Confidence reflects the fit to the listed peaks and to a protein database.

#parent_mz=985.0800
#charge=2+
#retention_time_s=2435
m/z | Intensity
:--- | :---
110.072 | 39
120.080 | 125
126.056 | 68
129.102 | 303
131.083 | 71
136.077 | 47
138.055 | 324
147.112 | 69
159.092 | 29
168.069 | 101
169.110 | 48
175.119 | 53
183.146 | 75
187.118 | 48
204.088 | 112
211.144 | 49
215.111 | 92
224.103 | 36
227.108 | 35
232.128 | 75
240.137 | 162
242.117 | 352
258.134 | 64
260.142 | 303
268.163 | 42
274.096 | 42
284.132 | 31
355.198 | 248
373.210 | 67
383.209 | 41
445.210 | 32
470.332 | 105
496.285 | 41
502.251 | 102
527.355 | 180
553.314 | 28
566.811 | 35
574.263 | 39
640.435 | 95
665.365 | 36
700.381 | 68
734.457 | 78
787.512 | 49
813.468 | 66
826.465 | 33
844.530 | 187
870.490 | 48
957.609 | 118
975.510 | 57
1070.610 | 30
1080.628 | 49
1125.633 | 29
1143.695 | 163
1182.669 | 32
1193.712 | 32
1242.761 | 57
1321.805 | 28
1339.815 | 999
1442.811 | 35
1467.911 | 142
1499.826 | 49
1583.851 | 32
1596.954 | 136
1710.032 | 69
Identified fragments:
147.112: y1
470.332: y4
527.355: y5
640.435: y6
787.512: y7
844.530: y8
957.609: y9
1143.695: y10
1242.761: y11
1339.815: y12
1467.911: y13
734.457: y13++
1596.954: y14
1710.032: y15
373.210: b3
502.251: b4
826.465: b7
1125.633: b9
1182.669: b10
665.365: b11++
1442.811: b12
1499.826: b13
129.102: y1-H2O
242.117: b2-H2O
355.198: b3-H2O
131.083: a1
232.128: a2
211.144: int PI
383.209: int PVW
553.314: int PVWLG
700.381: int PVWLGF
120.080: imm(F)
159.092: imm(W)
Rank 1: [Carbamidomethyl]-TTIEKPVWLGFLGPIIK
Estimated probability: 70%
Neutral mass: 1968.145 Da

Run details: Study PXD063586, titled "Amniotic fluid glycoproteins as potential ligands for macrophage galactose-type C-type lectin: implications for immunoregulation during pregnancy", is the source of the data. The origin of the sample is Homo sapiens. Conditions of this sample: material: amniotic fluid. The protease here was trypsin. For these measurements the instrument was Orbitrap Exploris 480.